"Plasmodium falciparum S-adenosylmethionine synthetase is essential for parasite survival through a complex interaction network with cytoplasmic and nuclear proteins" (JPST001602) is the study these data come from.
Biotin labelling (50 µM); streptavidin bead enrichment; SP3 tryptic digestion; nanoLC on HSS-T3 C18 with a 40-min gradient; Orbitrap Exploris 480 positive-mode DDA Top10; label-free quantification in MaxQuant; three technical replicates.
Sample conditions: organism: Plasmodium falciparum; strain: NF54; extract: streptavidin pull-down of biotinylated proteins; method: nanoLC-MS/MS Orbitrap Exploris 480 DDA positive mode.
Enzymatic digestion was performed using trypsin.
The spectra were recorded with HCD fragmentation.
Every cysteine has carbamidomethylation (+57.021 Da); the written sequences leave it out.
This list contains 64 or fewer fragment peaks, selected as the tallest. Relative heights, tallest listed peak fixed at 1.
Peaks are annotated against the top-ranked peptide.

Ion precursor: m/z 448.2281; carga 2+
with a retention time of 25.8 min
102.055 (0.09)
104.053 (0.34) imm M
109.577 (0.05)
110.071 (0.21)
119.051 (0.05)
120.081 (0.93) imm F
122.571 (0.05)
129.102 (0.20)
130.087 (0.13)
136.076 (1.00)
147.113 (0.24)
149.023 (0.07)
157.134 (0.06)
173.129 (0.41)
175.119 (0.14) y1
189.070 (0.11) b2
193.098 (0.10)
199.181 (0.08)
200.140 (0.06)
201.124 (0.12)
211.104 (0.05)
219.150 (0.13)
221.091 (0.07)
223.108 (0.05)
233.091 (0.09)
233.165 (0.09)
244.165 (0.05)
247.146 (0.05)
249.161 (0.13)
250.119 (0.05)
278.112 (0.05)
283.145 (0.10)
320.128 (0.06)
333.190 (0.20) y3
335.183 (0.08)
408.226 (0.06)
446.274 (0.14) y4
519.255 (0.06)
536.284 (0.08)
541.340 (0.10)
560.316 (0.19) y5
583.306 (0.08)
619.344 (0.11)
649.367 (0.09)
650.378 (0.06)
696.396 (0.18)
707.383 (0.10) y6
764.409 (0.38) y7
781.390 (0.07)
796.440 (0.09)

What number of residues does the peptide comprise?
Residues: 8.

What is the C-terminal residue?
Arginine (R)

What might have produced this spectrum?
MGFNIGTR - 0.99

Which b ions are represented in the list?
b2.